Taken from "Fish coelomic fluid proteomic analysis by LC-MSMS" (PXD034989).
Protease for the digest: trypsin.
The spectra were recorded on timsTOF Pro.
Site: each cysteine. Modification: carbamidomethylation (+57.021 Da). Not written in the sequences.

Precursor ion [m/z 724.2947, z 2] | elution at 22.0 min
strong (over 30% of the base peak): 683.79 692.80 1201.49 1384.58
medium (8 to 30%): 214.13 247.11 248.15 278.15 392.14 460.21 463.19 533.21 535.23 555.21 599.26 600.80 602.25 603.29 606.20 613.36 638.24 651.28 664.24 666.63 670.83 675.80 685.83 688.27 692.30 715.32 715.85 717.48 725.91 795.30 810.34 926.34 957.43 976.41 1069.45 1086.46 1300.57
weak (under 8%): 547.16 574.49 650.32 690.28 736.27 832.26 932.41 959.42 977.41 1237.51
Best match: M(ox)VDEFCKDEMK - very high, 99%
Elemental formula: C59H94N14O22S3 | Calculated mass: 1446.5829 Da | Matched intensity: 23% | Measured neutral mass: 1446.575 Da | Order not fixed by the main ion series: K7-K11
Annotation: 650.32 is y5, 810.34 is y6, 957.43 is y7, 1086.46 is y8, 1201.49 is y9, 1300.57 is y10, 247.11 is b2, 638.24 is b5, 1069.45 is y8-NH3, 535.23 is y8-NH3^2+, 977.41 is b8-CH4SO, 692.30 is precursor-CH4SO^2+